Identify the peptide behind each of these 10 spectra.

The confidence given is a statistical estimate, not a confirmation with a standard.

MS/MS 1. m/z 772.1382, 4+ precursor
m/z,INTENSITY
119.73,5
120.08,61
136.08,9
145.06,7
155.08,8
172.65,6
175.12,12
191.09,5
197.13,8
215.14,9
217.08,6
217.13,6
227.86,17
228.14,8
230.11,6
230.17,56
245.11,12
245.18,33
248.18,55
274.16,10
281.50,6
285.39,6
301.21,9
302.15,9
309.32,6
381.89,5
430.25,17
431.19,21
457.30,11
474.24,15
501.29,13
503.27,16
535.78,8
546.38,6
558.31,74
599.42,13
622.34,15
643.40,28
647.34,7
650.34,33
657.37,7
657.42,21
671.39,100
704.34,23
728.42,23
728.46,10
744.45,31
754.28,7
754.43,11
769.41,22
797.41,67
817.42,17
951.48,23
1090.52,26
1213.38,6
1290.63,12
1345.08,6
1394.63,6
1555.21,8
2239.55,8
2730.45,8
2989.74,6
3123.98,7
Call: [TMT6plex]-EGSFFPGFEVAGVIESLGSEITEANNR
Estimated confidence: fairly confident, 90%
Mods: a TMT 6/10/11-plex tag on the N-terminus
Cleavages seen: 11 of 26
Identified fragments: immonium F = 120.08, y1 = 175.12, internal VAG = 228.14, whole tag = 230.17, y5^2+ = 302.15, internal PGFE = 431.19, y4 = 474.24, b3 = 503.27, a4 = 622.34, b4 = 650.34, y6 = 704.34, a5 = 769.41, b5 = 797.41, y7 = 817.42, b7 = 951.48, y10 = 1090.52, y12 = 1290.63

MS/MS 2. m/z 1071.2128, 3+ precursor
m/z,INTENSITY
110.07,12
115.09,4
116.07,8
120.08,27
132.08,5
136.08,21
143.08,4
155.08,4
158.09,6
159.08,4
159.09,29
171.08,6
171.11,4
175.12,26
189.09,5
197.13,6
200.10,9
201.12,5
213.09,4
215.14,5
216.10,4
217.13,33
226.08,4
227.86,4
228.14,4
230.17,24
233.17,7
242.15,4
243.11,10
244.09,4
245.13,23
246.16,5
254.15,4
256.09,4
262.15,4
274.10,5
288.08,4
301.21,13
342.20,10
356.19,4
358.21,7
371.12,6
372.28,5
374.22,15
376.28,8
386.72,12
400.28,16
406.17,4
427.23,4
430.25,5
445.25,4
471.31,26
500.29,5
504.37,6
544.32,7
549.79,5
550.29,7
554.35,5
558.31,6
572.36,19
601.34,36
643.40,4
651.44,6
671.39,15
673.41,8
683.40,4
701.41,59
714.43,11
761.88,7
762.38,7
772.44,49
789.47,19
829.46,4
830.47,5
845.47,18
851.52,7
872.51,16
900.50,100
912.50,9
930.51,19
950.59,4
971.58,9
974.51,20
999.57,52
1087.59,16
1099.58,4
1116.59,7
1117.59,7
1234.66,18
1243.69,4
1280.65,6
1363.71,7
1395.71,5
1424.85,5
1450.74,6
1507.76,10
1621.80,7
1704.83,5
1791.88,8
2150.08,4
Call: [TMT6plex]-AVATEAQVPFLSM[Oxidation]NGSEFIEMIGGLGAAR
Estimated confidence: confident, 99%
Mods: a TMT 6/10/11-plex tag on the N-terminus and oxidation on M13
Cleavages seen: 23 of 28
Identified fragments: internal AA-28 = 115.09, immonium F = 120.08, internal AA = 143.08, y1-17 = 158.09, internal VA = 171.11, y1 = 175.12, internal VP = 197.13, internal AQ = 200.10, internal LS = 201.12, internal PF-28 = 217.13, internal QV = 228.14, whole tag = 230.17, internal LGA = 242.15, internal PF = 245.13, y2 = 246.16, internal GSE-18 = 256.09, internal GSE = 274.10, b1 = 301.21, internal PFL = 358.21, a2 = 372.28, y4 = 374.22, b2 = 400.28, internal PFLS = 445.25, b3 = 471.31, y6 = 544.32, b4-18 = 554.35, b4 = 572.36, y7 = 601.34, a5 = 673.41, b5-18 = 683.40, b5 = 701.41, y8 = 714.43, b6 = 772.44, y9 = 845.47, a7 = 872.51, b7 = 900.50, a8 = 971.58, y10 = 974.51, b8 = 999.57, y11 = 1087.59, y12 = 1234.66, b10 = 1243.69, y13 = 1363.71, y14 = 1450.74, y15 = 1507.76, y16 = 1621.80, y17-64 = 1704.83, y18-64 = 1791.88

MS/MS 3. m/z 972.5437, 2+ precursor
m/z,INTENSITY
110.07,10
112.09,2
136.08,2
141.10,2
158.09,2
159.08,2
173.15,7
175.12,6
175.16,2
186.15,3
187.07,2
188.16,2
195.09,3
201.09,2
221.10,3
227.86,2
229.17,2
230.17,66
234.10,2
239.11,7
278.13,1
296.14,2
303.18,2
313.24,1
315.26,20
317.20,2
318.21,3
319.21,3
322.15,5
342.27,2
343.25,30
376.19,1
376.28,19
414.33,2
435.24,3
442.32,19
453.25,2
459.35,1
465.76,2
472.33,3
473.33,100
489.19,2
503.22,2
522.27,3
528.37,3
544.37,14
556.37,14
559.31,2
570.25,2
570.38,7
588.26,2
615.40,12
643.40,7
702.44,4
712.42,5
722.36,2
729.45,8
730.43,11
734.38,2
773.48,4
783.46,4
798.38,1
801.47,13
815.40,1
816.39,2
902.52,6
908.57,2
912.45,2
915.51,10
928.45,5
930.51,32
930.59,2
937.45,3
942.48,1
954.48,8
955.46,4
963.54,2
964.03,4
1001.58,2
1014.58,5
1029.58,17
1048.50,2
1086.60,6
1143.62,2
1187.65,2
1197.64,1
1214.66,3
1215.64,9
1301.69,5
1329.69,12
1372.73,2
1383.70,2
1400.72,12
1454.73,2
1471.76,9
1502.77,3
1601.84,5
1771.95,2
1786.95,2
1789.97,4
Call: [TMT6plex]-IVNSSAEVGENAAPK[TMT6plex]
Estimated confidence: confident, 99%
Mods: a TMT 6/10/11-plex tag on the N-terminus and a TMT 6/10/11-plex tag on K15
Cleavages seen: 14 of 14
Identified fragments: internal SA = 159.08, internal GE = 187.07, internal AE = 201.09, whole tag = 230.17, a1 = 315.26, b1 = 343.25, y1 = 376.28, a2 = 414.33, b2 = 442.32, y2 = 473.33, a3 = 528.37, y3 = 544.37, b3 = 556.37, y4 = 615.40, b4 = 643.40, a5 = 702.44, b5-18 = 712.42, y5 = 729.45, b5 = 730.43, a6 = 773.48, b6-18 = 783.46, b6 = 801.47, a7 = 902.52, y7 = 915.51, b7 = 930.51, p-18^2+ = 963.54, p-17^2+ = 964.03, a8 = 1001.58, y8 = 1014.58, b8 = 1029.58, b9 = 1086.60, y9 = 1143.62, a10 = 1187.65, b10-18 = 1197.64, y10 = 1214.66, b10 = 1215.64, y11 = 1301.69, b11 = 1329.69, a12 = 1372.73, b12-17 = 1383.70, b12 = 1400.72, b13-17 = 1454.73, b13 = 1471.76, y13 = 1502.77, y14 = 1601.84

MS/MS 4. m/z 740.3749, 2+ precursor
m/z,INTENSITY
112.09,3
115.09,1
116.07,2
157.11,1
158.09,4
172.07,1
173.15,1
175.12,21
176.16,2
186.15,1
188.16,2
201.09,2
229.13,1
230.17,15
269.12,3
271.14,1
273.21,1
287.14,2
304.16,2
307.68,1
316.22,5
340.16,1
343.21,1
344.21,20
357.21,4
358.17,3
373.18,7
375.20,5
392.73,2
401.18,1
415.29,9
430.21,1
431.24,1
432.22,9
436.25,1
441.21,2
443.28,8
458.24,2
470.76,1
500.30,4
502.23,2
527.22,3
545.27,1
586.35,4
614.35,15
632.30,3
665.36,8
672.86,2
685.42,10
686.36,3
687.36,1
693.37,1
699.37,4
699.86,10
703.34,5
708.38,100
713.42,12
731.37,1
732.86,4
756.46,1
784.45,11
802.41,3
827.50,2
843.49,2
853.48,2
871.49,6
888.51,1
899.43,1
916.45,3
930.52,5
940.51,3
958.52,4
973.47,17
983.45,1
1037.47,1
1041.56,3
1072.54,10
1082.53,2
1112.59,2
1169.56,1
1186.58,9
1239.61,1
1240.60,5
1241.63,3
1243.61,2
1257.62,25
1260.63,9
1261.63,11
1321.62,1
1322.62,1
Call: [TMT6plex]-NVGNVASSM[Oxidation]AER
Estimated confidence: confident, 99%
Mods: a TMT 6/10/11-plex tag on the N-terminus and oxidation on M9
Cleavages seen: 11 of 11
Identified fragments: immonium R-17 = 112.09, y1-18 = 157.11, y1-17 = 158.09, y1 = 175.12, whole tag = 230.17, internal VGN = 271.14, y2-17 = 287.14, y2 = 304.16, a1 = 316.22, b1 = 344.21, y3-17 = 358.17, y3 = 375.20, a2 = 415.29, b2 = 443.28, y4-64 = 458.24, b3 = 500.30, y5-64 = 545.27, a4 = 586.35, b4 = 614.35, y6-64 = 632.30, a5 = 685.42, y7-64 = 703.34, p-64^2+ = 708.38, b5 = 713.42, p-18^2+ = 731.37, a6 = 756.46, b6 = 784.45, y8-64 = 802.41, a7 = 843.49, b7-18 = 853.48, b7 = 871.49, y9-64 = 916.45, a8 = 930.52, b8-18 = 940.51, b8 = 958.52, y10-64 = 973.47, y10 = 1037.47, b9-64 = 1041.56, y11-64 = 1072.54, b10-64 = 1112.59, b11-64 = 1241.63

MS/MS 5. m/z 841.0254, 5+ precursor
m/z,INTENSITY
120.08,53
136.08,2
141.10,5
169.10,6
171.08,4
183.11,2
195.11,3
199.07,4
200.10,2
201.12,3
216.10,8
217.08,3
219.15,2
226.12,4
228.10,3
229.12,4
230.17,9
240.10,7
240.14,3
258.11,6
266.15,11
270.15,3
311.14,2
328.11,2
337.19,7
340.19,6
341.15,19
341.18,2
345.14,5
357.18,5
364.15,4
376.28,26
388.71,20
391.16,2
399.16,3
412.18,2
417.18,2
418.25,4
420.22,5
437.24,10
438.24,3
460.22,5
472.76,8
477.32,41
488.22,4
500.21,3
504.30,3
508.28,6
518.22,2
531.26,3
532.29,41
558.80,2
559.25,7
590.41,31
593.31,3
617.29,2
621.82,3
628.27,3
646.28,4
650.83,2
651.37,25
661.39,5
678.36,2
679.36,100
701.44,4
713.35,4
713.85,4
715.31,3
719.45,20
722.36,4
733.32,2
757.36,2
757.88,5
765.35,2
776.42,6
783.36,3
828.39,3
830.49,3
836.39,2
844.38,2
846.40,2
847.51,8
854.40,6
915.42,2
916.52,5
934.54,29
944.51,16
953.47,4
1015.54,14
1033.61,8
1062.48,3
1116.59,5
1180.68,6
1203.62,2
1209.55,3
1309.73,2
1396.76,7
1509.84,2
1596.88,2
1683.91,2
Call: [TMT6plex]-STNFPPAATSGGSGAVEQAPAGDFASSLSEFVSQELTK[TMT6plex]
Estimated confidence: confident, 99%
Mods: a TMT 6/10/11-plex tag on the N-terminus and a TMT 6/10/11-plex tag on K38
Cleavages seen: 21 of 37
Identified fragments: immonium F = 120.08, internal PA-28 = 141.10, internal PA = 169.10, internal SL-18 = 183.11, internal PP = 195.11, internal SE-18 = 199.07, internal QA = 200.10, internal SL = 201.12, internal TN = 216.10, internal SE = 217.08, internal PAG = 226.12, internal VE = 229.12, whole tag = 230.17, internal EQ-18 = 240.10, internal PAA = 240.14, internal EQ = 258.11, internal PPA = 266.15, internal PPAA = 337.19, internal PAGD = 341.15, internal PAAT = 341.18, internal SQE = 345.14, internal VEQ = 357.18, internal SEF = 364.15, y1 = 376.28, internal AGDF = 391.16, b2 = 418.25, internal PPAAT = 438.24, internal TNFP = 460.22, y2 = 477.32, internal PAGDF = 488.22, a3 = 504.30, b3 = 532.29, internal PAGDFA = 559.25, y3 = 590.41, a4 = 651.37, b4 = 679.36, y4-18 = 701.44, y4 = 719.45, b5 = 776.42, y5-17 = 830.49, y5 = 847.51, y6 = 934.54, b7 = 944.51, b8 = 1015.54, y7 = 1033.61, b9 = 1116.59, y8 = 1180.68, b10 = 1203.62, y9 = 1309.73, y10 = 1396.76, y11 = 1509.84, y12 = 1596.88, y13 = 1683.91

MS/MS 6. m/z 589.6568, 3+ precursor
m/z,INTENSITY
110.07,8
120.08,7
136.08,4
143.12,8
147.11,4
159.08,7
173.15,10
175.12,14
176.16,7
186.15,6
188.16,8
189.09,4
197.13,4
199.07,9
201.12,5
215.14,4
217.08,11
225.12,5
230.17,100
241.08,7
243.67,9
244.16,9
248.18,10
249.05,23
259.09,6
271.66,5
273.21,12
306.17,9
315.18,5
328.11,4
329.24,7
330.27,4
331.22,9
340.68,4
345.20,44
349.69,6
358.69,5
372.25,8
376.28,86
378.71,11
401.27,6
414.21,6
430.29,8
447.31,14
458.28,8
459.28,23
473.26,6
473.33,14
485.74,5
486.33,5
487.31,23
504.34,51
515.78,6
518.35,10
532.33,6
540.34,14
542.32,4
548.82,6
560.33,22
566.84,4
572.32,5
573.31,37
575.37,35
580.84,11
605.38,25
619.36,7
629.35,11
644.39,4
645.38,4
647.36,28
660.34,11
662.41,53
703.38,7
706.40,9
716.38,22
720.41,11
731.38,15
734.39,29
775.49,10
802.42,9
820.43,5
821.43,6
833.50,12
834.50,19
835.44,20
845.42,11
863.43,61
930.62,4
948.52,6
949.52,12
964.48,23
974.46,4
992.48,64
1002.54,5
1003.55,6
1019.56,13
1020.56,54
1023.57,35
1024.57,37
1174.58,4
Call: [TMT6plex]-TQTSSEELSAQK[TMT6plex]
Estimated confidence: confident, 99%
Mods: a TMT 6/10/11-plex tag on the N-terminus and a TMT 6/10/11-plex tag on K12
Cleavages seen: 11 of 11
Identified fragments: whole tag = 230.17, y2-17^2+ = 244.16, b1 = 331.22, y1 = 376.28, b2 = 459.28, y2-18 = 486.33, y2-17 = 487.31, y2 = 504.34, a3 = 532.33, b3-18 = 542.32, b3 = 560.33, y3 = 575.37, a4 = 619.36, b4-18 = 629.35, y4-18 = 644.39, y4-17 = 645.38, b4 = 647.36, y4 = 662.41, a5 = 706.40, b5-18 = 716.38, b5 = 734.39, y5 = 775.49, a6 = 835.44, b6-18 = 845.42, b6 = 863.43, a7 = 964.48, b7-18 = 974.46, b7 = 992.48, b9-18 = 1174.58

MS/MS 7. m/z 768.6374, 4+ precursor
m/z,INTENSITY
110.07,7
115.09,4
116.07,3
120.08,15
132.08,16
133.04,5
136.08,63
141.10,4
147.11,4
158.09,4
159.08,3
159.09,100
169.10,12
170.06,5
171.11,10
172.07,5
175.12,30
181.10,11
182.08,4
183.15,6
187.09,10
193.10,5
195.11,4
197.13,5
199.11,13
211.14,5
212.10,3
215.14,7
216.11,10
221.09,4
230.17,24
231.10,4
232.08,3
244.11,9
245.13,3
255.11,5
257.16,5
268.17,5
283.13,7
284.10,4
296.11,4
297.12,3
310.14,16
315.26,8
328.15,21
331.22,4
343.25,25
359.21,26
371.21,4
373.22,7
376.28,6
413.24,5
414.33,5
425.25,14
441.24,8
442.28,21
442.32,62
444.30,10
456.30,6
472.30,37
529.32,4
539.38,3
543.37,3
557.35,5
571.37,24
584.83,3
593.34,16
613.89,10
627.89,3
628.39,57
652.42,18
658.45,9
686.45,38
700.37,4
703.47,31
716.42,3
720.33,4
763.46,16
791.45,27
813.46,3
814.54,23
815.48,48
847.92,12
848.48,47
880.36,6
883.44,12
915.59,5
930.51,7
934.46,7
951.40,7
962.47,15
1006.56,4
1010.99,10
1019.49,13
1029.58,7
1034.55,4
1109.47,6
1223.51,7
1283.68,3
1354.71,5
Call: [TMT6plex]-EIVGYGWNGTAC[Carbamidomethyl]YADRVDYPLPAVR
Estimated confidence: confident, 99%
Mods: a TMT 6/10/11-plex tag on the N-terminus and carbamidomethylation on C12
Cleavages seen: 17 of 24
Identified fragments: immonium C(cam) = 133.04, immonium Y = 136.08, internal PA-28 = 141.10, y1-17 = 158.09, internal GT = 159.08, immonium W = 159.09, internal PA = 169.10, internal AV = 171.11, internal NG = 172.07, y1 = 175.12, internal PL-28 = 183.15, internal GY-28 = 193.10, internal PL = 211.14, internal GW-28 = 216.11, internal GY = 221.09, whole tag = 230.17, internal AC[Carbamidomethyl] = 232.08, internal GW = 244.11, y2-17 = 257.16, internal PAV = 268.17, a1 = 331.22, b1 = 359.21, internal DRV = 371.21, y4-17 = 425.25, y4 = 442.28, a2 = 444.30, b2 = 472.30, a3 = 543.37, b3 = 571.37, y10-17^2+ = 584.83, y10^2+ = 593.34, b4 = 628.39, y6 = 652.42, a5 = 763.46, b5 = 791.45, y7 = 815.48, y14^2+ = 847.92, b6 = 848.48, y15^2+ = 883.44, y8 = 930.51, y17^2+ = 962.47, a7 = 1006.56, y18-17^2+ = 1010.99, y18^2+ = 1019.49, y9 = 1029.58, b7 = 1034.55, y11-17 = 1283.68, y12-17 = 1354.71

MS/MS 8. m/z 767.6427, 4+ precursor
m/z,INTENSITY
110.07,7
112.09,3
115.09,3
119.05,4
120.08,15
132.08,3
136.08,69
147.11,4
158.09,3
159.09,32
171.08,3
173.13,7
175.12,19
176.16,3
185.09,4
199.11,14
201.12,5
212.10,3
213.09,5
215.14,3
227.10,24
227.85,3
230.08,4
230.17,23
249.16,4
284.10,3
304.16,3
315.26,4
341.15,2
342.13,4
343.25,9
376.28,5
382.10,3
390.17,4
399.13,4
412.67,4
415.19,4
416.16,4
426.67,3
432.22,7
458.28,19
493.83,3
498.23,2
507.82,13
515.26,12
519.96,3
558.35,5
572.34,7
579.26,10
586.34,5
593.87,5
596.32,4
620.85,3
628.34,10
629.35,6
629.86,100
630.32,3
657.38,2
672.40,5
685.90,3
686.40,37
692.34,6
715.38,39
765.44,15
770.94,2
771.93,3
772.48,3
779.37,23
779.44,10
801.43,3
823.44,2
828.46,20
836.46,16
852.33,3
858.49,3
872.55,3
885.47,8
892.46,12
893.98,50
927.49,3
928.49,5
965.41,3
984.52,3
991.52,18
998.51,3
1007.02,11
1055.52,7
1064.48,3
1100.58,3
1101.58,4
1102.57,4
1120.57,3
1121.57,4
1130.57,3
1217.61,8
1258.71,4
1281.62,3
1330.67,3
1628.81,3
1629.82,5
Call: [TMT6plex]-IDQAK[TMT6plex]EDLWNDPEYLSLM[Oxidation]QER
Estimated confidence: confident, 99%
Mods: a TMT 6/10/11-plex tag on the N-terminus, a TMT 6/10/11-plex tag on K5 and oxidation on M18
Cleavages seen: 19 of 20
Identified fragments: immonium R-17 = 112.09, immonium Y = 136.08, y1-17 = 158.09, immonium W = 159.09, internal LS-28 = 173.13, y1 = 175.12, internal DP-28 = 185.09, internal PE-28 = 199.11, internal LS = 201.12, internal DP = 213.09, internal PE = 227.10, internal ND = 230.08, whole tag = 230.17, y2 = 304.16, a1 = 315.26, internal DPE = 342.13, b1 = 343.25, internal PEY = 390.17, y3-17 = 415.19, internal WND = 416.16, y3 = 432.22, b2 = 458.28, b5^2+ = 507.82, y4-64 = 515.26, a3 = 558.35, b6^2+ = 572.34, y4 = 579.26, b3 = 586.34, b7-18^2+ = 620.85, y5-64 = 628.34, b7^2+ = 629.86, b4 = 657.38, b8^2+ = 686.40, y5 = 692.34, y6-64 = 715.38, y6 = 779.37, b9^2+ = 779.44, y7-64 = 828.46, b10^2+ = 836.46, b11-17^2+ = 885.47, y7 = 892.46, b11^2+ = 893.98, y8-64 = 991.52, b13-17^2+ = 998.51, b13^2+ = 1007.02, y8 = 1055.52, y9-64 = 1120.57, y9-64 isotope = 1121.57, y10-64 = 1217.61, b7 = 1258.71, y10 = 1281.62

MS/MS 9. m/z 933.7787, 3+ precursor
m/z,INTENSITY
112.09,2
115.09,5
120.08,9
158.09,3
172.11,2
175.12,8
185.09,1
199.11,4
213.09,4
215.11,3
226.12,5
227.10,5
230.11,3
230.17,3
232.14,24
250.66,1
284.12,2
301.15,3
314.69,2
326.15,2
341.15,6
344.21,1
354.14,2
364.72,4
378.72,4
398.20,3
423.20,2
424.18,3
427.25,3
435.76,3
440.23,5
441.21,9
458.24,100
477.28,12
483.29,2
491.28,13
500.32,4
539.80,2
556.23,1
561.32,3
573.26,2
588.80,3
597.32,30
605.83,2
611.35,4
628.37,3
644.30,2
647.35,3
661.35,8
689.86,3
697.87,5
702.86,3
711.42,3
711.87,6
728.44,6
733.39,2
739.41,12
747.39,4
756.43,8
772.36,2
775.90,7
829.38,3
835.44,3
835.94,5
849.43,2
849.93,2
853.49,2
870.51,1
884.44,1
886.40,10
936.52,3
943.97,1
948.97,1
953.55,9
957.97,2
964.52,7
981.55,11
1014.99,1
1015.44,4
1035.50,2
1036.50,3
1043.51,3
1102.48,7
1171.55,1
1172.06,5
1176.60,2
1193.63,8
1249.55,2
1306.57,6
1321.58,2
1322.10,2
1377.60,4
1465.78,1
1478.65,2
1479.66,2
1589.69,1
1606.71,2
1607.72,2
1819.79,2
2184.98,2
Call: [TMT6plex]-NRQQPQPDQTAGFSEGGGAADPEGR
Estimated confidence: confident, 99%
Mods: a TMT 6/10/11-plex tag on the N-terminus
Cleavages seen: 22 of 24
Identified fragments: immonium R-17 = 112.09, immonium F = 120.08, y1-17 = 158.09, y1 = 175.12, internal PD-28 = 185.09, internal PE-28 = 199.11, internal PD = 213.09, y2-17 = 215.11, internal QP = 226.12, internal PE = 227.10, internal QT = 230.11, whole tag = 230.17, y2 = 232.14, b2^2+ = 250.66, internal ADP = 284.12, internal QTA = 301.15, b3^2+ = 314.69, internal QPD = 341.15, b1 = 344.21, b4^2+ = 378.72, b5^2+ = 427.25, y4-18 = 440.23, y4-17 = 441.21, y4 = 458.24, b2-17 = 483.29, b6^2+ = 491.28, b2 = 500.32, b7^2+ = 539.80, y5-17 = 556.23, y5 = 573.26, b8-17^2+ = 588.80, b8^2+ = 597.32, b3-17 = 611.35, b3 = 628.37, y6 = 644.30, b9^2+ = 661.35, b10-18^2+ = 702.86, b10^2+ = 711.87, a4 = 728.44, b4-17 = 739.41, b11^2+ = 747.39, b4 = 756.43, y8 = 772.36, b12^2+ = 775.90, y9 = 829.38, b13^2+ = 849.43, b13^2+ isotope = 849.93, b5 = 853.49, b14-17^2+ = 884.44, y10 = 886.40, a6 = 953.55, b6-17 = 964.52, b6 = 981.55, y11 = 1015.44, y12 = 1102.48, b21^2+ = 1171.55, b8-17 = 1176.60, b8 = 1193.63, y13 = 1249.55, y14 = 1306.57, y15 = 1377.60, y16 = 1478.65, y16 isotope = 1479.66, y17-17 = 1589.69, y17 = 1606.71, y17 isotope = 1607.72

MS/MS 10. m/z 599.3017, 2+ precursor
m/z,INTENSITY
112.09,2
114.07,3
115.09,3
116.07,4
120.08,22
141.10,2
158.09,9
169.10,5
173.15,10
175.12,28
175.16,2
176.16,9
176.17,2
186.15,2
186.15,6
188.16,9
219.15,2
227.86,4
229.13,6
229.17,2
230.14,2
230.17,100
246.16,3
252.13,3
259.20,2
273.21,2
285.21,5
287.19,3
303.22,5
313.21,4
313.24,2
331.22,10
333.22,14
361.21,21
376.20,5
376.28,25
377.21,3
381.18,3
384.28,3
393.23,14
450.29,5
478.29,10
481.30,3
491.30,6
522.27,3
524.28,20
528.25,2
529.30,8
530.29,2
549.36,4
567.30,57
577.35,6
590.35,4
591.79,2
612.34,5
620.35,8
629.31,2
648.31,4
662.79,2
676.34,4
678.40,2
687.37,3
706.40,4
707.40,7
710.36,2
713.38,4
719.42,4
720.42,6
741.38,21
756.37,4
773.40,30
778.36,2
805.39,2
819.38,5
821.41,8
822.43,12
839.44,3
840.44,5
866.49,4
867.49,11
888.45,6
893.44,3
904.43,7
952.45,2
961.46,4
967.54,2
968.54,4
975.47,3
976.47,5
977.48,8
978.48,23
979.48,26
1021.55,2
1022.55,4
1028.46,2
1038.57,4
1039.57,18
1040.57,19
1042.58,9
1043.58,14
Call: [TMT6plex]-MPAM[Oxidation]EFAR
Estimated confidence: confident, 98%
Mods: a TMT 6/10/11-plex tag on the N-terminus and oxidation on M4
Cleavages seen: 6 of 7
Identified fragments: immonium R-17 = 112.09, immonium F = 120.08, y1-17 = 158.09, y1 = 175.12, y2-17 = 229.13, whole tag = 230.17, y2 = 246.16, a1 = 333.22, b1 = 361.21, y3-17 = 376.20, y3 = 393.23, y4 = 522.27, b3 = 529.30, p-64^2+ = 567.30, b4-64 = 612.34, b4 = 676.34, b5-64 = 741.38, y7-64 = 773.40, b5 = 805.39, y7-18 = 819.38, b6-64 = 888.45, b6 = 952.45

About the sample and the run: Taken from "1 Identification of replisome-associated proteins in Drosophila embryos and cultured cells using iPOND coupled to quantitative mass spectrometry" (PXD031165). This sample is of Drosophila melanogaster origin. The sample: extract: iPOND streptavidin pull-down of EdU-labelled nascent chromatin; multiplexed conditions: EdU pulse and thymidine chase replicates. For digestion, trypsin was used. Fragmentation type: HCD.